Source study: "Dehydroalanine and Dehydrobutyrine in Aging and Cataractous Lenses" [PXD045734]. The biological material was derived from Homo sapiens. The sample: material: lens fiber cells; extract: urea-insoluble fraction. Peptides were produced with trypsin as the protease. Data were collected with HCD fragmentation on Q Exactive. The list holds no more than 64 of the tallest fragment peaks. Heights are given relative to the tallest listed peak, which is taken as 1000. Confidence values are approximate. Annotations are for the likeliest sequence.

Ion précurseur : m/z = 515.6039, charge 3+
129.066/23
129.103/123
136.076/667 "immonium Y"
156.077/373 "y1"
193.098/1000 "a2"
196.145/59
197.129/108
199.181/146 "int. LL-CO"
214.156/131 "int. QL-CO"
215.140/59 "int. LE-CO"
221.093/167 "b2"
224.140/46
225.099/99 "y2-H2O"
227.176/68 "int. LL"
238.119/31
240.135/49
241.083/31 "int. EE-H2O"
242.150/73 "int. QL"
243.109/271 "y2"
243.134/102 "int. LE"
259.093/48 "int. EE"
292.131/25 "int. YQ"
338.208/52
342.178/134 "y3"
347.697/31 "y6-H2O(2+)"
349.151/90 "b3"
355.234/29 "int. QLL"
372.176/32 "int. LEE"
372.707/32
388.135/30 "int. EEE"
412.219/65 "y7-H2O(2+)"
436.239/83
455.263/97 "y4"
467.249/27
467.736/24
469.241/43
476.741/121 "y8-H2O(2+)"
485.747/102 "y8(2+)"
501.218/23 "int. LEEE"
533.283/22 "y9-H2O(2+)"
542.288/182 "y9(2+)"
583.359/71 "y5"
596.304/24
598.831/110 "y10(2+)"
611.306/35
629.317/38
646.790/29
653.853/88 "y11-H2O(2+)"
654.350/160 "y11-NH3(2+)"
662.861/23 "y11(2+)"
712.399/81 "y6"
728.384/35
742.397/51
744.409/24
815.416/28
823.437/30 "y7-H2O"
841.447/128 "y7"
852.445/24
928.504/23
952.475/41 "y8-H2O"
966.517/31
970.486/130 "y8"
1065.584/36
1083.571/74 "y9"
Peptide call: GYQLLEEEKIVSH - confident, 99%
Mods: none
Calculated monoisotopic mass: 1543.7882 Da
Error: +1.1 ppm
Backbone bonds with an ion: 11 of 12
From protein: Gap junction alpha-8 protein (GJA8, P48165)
Location: 265-277
Organism: Homo sapiens
Precursor neutral mass: 1543.790 Da
Termini: one end was not made by the enzyme
Order taken from the database: G1-Y2